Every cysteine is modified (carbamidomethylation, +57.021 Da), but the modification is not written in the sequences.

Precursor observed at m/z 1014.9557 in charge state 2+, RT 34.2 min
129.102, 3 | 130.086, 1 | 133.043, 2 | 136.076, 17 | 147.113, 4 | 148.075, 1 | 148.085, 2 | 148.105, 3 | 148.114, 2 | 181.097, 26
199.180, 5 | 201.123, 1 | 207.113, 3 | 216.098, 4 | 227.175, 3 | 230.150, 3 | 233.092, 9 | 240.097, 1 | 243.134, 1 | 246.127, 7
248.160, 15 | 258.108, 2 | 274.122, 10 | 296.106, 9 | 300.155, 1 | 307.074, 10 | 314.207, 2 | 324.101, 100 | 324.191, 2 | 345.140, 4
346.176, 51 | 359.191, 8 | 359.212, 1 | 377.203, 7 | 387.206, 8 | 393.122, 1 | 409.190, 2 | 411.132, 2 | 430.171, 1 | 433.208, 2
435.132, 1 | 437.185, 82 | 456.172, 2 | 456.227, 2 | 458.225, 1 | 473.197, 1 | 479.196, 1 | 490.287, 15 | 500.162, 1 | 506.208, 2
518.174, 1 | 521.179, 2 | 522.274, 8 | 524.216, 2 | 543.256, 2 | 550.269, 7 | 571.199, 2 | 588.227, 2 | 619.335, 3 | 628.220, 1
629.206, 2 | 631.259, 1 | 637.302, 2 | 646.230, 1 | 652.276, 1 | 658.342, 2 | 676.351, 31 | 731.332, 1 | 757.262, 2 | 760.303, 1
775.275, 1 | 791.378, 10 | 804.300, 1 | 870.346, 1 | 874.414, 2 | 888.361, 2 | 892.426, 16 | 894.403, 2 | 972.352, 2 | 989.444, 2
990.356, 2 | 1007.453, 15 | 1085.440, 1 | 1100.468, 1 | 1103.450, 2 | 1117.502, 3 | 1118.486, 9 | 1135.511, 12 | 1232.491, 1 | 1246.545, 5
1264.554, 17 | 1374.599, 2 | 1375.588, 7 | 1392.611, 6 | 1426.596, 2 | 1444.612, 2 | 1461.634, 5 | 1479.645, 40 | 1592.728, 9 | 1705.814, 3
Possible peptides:
#1 YCLISQEQDTDGELETK | secure, 99%
Modified residues: only the fixed ones
Elemental formula: C84H133N21O35S
Cleavages seen: 15 of 16
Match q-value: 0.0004
Peaks accounted for: y1-H2O at 129.102, y1-NH3 at 130.086, C(cam) immonium at 133.043, Y immonium at 136.076, y1 at 147.113, LI-CO internal at 199.180, IS internal at 201.123, SQ internal at 216.098, LI internal at 227.175, y2-H2O at 230.150, QE-H2O internal at 240.097, EL internal at 243.134, CL-CO internal at 246.127, y2 at 248.160, QE internal at 258.108, CL internal at 274.122, a2 at 296.106, GEL internal at 300.155, LIS internal at 314.207, b2 at 324.101, SQE internal at 345.140, y3-H2O at 359.191, y3 at 377.203, CLI internal at 387.206, a3 at 409.190, b3 at 437.185, ISQE internal at 458.225, SQEQ internal at 473.197, y4 at 490.287, a4 at 522.274, b4 at 550.269, y5 at 619.335, b5 at 637.302, y6-H2O at 658.342, y6 at 676.351, y7 at 791.378, y8-H2O at 874.414, y8 at 892.426, b7 at 894.403, y9-H2O at 989.444, y9 at 1007.453, y10-H2O at 1117.502, y10-NH3 at 1118.486, y10 at 1135.511, y11-H2O at 1246.545, y11 at 1264.554, y12-H2O at 1374.599, y12-NH3 at 1375.588, y12 at 1392.611, y13-H2O at 1461.634, y13 at 1479.645, y14 at 1592.728, y15 at 1705.814

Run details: Proteins were cut into peptides with trypsin. Mass spectrometer used: Orbitrap Fusion.